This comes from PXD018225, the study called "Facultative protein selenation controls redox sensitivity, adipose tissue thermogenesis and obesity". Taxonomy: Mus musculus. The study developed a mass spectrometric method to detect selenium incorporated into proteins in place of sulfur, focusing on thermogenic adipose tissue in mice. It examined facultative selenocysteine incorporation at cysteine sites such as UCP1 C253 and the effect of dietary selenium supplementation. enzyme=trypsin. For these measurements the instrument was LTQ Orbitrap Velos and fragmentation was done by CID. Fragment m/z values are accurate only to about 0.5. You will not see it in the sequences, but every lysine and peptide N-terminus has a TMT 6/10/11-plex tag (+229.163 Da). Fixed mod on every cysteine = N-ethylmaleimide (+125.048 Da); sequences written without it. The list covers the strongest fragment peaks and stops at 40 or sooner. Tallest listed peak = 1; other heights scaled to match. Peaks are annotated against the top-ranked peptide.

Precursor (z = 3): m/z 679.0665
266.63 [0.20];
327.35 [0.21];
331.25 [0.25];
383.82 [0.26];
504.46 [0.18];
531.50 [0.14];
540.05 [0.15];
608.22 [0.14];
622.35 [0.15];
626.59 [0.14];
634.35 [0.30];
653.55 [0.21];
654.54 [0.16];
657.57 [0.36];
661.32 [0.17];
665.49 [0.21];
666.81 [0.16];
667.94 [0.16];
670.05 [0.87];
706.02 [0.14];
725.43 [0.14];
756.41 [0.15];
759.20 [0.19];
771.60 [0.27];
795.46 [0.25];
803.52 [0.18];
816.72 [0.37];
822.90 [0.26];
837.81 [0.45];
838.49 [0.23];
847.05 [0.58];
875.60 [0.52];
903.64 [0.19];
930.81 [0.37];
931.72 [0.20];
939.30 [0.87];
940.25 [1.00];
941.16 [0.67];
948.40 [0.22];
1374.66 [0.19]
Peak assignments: y2++ +KR at 266.63, y3 +E at 661.32, y3++ at 331.25, y5 +VD at 875.60, y8++ +QLV at 608.22, y11++ +GFW at 803.52, y12++ +S at 847.05, b4 at 634.35, b6 +WQ at 948.40, b7++ +L at 531.50, b10 +VVD at 1374.66, b12++ +EK at 930.81
Sequences that fit:
1. LSGFWQLVVDEKR, high, 99%
Modifications: only the fixed ones
Calculated mass: 2034.1668 Da
Precursor error: +5.3 ppm
Backbone bonds with an ion: 10 of 12
Precursor neutral mass: 2034.178 Da